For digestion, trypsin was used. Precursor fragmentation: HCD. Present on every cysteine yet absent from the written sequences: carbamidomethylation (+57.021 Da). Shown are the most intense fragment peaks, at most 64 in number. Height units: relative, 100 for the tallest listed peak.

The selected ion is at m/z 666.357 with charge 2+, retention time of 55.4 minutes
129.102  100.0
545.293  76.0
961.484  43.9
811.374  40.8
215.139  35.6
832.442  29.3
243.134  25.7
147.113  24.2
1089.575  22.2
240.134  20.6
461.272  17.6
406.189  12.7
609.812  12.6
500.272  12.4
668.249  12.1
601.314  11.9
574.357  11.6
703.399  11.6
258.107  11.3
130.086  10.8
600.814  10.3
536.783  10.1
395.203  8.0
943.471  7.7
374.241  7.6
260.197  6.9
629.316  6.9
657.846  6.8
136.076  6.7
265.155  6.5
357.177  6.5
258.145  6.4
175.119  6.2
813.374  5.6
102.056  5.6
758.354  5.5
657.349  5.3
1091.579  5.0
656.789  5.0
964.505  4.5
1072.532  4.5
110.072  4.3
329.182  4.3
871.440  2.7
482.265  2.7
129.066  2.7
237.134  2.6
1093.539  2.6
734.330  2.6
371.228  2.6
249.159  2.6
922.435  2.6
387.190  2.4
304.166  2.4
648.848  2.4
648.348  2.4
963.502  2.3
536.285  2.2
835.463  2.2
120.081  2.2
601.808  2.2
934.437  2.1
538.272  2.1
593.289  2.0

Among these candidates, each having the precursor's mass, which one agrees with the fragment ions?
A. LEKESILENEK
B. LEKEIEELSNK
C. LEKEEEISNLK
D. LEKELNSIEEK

The answer is C. Compare the matched b and y ions: 9 for A, 12 for B, 17 for C and 9 for D.

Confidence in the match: high, 99%
Peak identities:
129.102 → y1-H2O
545.293 → y9 2+
961.484 → y8
215.139 → a2
832.442 → y7
243.134 → b2
147.113 → y1
1089.575 → y9
240.134 → internal EK-H2O
461.272 → y4
609.812 → y10 2+
500.272 → b4
601.314 → y10-H2O 2+ 13C
574.357 → y5
703.399 → y6
130.086 → y1-NH3
600.814 → y10-H2O 2+
536.783 → y9-NH3 2+
943.471 → y8-H2O
374.241 → y3
260.197 → y2
629.316 → b5
657.846 → precursor-NH3 2+
258.145 → internal EK
102.056 → imm E
758.354 → b6
657.349 → precursor-H2O 2+
871.440 → b7
482.265 → b4-H2O
371.228 → b3
387.190 → internal EKE
536.285 → y9-H2O 2+